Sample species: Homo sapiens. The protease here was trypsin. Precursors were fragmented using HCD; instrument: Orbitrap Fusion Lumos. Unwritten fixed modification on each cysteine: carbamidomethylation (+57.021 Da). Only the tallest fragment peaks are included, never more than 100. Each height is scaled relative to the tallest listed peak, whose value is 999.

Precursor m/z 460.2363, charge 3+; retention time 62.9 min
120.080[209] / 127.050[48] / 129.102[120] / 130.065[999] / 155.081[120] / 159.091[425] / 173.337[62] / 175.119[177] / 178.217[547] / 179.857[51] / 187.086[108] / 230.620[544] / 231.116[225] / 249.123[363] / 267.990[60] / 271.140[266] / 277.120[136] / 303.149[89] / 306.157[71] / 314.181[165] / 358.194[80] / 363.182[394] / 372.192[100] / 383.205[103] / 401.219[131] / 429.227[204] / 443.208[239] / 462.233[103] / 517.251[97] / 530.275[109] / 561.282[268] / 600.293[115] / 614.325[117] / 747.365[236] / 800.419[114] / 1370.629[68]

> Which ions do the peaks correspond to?
230.62 = y4++ | 159.09 = imm. W | 363.18 = y3 | 249.12 = a2 | 561.28 = y5 | 443.21 = y4-NH3 | 747.37 = y6 | 120.08 = imm. F | 429.23 = internal-K[+114.0429]W | 175.12 = y1 | 277.12 = b2 | 155.08 = internal-PG | 614.33 = b4-H2O | 800.42 = b5-H2O | 530.28 = internal-K[+114.0429]WT | 372.19 = b3-H2O | 306.16 = y2

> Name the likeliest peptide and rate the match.
EFIK[+114.0429]WTPGMR
Confidence: 99%

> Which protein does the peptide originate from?
DNA excision repair protein ERCC-6-like (ERCC6L, Q2NKX8), residues 163 to 172.